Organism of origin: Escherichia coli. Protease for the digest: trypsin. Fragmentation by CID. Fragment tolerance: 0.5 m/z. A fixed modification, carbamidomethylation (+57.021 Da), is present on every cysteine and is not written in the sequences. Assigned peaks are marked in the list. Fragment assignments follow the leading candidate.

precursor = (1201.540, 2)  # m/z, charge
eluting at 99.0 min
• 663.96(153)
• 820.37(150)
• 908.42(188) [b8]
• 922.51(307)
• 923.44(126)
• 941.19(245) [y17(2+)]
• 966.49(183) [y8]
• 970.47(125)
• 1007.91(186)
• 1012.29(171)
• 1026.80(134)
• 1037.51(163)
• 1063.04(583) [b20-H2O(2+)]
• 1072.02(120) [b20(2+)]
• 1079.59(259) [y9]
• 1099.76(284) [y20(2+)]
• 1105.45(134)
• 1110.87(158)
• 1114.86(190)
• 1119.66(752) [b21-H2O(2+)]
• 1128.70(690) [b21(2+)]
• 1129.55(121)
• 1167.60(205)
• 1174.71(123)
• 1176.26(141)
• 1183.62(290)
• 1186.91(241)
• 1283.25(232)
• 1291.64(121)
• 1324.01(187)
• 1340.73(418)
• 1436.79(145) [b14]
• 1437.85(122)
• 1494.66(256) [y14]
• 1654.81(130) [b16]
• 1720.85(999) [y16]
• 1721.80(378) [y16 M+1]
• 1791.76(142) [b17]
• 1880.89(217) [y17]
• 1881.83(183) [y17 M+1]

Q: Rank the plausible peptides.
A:
1. GFGFICPEGGGEDIFAHYSTIQ 0.99

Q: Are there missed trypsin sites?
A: Missed sites: 0.

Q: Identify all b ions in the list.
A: b8, b14, b16, b17, b20 and b21.

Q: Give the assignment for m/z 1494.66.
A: The peak at m/z 1494.66 comes from y14, that is, the last 14 residues (GGGEDIFAHYSTIQ), charge 1+.